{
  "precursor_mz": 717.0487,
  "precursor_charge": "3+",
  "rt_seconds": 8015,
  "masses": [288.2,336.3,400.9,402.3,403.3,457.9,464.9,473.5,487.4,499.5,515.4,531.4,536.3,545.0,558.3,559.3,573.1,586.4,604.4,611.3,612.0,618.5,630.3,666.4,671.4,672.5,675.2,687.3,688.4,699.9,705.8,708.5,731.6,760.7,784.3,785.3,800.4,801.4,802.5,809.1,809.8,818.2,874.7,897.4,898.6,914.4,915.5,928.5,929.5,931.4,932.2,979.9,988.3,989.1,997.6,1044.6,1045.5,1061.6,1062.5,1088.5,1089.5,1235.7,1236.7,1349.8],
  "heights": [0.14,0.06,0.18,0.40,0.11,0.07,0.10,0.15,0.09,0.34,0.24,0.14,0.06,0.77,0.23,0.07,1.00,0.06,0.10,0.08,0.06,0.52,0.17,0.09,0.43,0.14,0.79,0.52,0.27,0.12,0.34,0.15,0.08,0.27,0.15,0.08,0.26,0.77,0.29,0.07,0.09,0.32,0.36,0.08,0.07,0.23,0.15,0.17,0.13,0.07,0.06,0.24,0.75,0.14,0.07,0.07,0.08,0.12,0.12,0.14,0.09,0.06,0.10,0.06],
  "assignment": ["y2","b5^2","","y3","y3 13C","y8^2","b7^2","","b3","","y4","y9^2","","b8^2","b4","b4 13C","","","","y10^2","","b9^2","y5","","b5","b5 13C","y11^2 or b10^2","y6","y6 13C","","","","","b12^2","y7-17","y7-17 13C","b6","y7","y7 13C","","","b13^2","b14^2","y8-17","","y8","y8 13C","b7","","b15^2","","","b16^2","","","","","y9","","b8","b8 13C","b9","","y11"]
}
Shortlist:
#1 [+229.1629]-GSLALEQC[+57.0215]FLNGDINIR - very high
Mods: a TMT 6/10/11-plex tag on the N-terminus and carbamidomethylation on C8; Molecular formula: C90[13C]4H154N25[15N]O29S; Calculated mass: 2148.1200 Da; Precursor error: +2.0 ppm; Explained intensity: 71%; Cleavages seen: 14 of 16; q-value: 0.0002; From protein: Nucleolar protein 9 (PAPYR_1844, A0ABQ8URE1); Residues: 619-635; Protein's organism: Paratrimastix pyriformis; Order taken from the database: G1-L3

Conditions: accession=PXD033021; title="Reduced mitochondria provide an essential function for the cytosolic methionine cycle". Taxonomy: Paratrimastix pyriformis. Digestion of the proteins employed trypsin. Acquired on Orbitrap Fusion with CID. Fragment tolerance: 0.5 m/z.